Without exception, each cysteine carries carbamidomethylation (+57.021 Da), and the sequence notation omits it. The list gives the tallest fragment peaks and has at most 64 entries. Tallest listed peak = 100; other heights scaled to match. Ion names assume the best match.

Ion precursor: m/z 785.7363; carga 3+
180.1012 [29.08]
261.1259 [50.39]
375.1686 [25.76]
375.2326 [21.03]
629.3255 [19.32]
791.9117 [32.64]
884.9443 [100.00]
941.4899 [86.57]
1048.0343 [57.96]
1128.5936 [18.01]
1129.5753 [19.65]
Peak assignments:
y(3) +ISR	375.2326
y(10)	1128.5936
y(11)^2 +E	629.3255
y(14)^2 +PID	791.9117
y(16)^2 +GE	884.9443
y(17)^2 +I	941.4899
y(19)^2 +NV	1048.0343
b(2) +IM(+15.99)	261.1259
b(3) +N	375.1686
Peptide call: IM(+15.99)NVIGEPIDEQGPIRSDISR - 0.90
PTMs: oxidation on M2
Calculated mass: 2354.1900 Da
Error: -1.2 ppm
Intensity explained: 89%
Cleavages seen: 8 of 20
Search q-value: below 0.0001
Source protein: ATP synthase subunit beta (atpD, Q9A2V9)
Species: Caulobacter vibrioides
Residues the ladder does not order: I1-M2, G6-E7, P8-D10, Q12-D18, I19-R21

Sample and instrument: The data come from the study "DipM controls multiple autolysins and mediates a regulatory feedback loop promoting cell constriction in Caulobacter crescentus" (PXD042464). The sample was prepared from Caulobacter vibrioides. The sample: strain: NA1000 derivative; material: cells; extract: anti-FLAG co-immunoprecipitation after formaldehyde crosslinking. Digestion: trypsin. Run on Q Exactive Plus, fragmented with HCD.